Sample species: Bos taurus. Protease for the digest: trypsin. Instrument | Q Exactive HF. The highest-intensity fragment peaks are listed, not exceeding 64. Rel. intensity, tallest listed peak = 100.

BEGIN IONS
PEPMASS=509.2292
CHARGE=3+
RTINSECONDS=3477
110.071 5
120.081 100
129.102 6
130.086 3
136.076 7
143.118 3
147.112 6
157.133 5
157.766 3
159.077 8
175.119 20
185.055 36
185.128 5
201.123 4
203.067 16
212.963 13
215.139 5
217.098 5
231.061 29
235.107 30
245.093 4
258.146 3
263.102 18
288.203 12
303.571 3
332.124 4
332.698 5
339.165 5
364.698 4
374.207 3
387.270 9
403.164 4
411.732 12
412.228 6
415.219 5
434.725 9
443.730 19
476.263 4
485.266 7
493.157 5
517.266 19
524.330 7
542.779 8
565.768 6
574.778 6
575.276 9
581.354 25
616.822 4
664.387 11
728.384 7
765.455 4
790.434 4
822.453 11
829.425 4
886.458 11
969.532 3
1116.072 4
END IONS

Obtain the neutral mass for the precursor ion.
1524.666 Da. Working: subtract the proton mass 1.00728 from the m/z, then multiply by 3.

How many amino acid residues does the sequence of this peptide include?
A total of 13 residues.

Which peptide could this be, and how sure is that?
DDFDFGTM[+15.9949]GHVIR
P(correct): 99%

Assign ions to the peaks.
immonium H (110.071); immonium F (120.081); int(GT) (159.077); y1 (175.119); a2 (203.067); b2 (231.061); int(DF-CO) (235.107); int(DF) (263.102); y2 (288.203); y6-CH4SO²⁺ (332.698); y6²⁺ (364.698); y3 (387.270); y8-CH4SO²⁺ (411.732); y7²⁺ (415.219); y8-H2O²⁺ (434.725); y8²⁺ (443.730); y9-CH4SO²⁺ (485.266); b4 (493.157); y9²⁺ (517.266); y4 (524.330); y10-CH4SO²⁺ (542.779); y10-H2O²⁺ (565.768); y10²⁺ (574.778); y5 (581.354); y6-CH4SO (664.387); y6 (728.384); y8-CH4SO (822.453); y7 (829.425); y8 (886.458)

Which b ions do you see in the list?
b2 and b4.

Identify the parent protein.
NAD(P) transhydrogenase, mitochondrial (NNT, P11024), residues 412 to 424.